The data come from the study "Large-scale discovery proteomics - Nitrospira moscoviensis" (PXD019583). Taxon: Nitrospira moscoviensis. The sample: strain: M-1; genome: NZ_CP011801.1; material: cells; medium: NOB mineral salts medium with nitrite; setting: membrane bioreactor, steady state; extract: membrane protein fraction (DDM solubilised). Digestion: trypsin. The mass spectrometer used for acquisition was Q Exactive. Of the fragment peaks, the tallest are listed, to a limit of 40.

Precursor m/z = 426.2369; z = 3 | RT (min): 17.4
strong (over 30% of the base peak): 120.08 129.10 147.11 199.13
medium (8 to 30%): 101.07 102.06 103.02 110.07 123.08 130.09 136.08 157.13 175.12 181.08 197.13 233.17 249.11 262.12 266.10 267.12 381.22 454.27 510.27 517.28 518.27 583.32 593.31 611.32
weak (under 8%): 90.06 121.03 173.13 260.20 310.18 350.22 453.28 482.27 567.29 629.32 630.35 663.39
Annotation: y1 147.11, y2 260.20, b5 629.32, y1-18 129.10, y1-17 130.09, y4-18 517.28, y4-17 518.27, b3-18 381.22, b4-18 510.27, b5-18 611.32, a1 102.06, Imm-Q 101.07
Top candidate: ELRETLQM[+15.9949]LK (confidence 90%)
Modifications: oxidation on M8
Precursor mass error: +2.5 ppm
Explained intensity: 30%
Cleavages seen: 3 of 9
Source protein: Lipoprotein (NITMOv2_4118, A0A0K2GHS3)
Order not shown by the fragments: E1-T5, L6-M8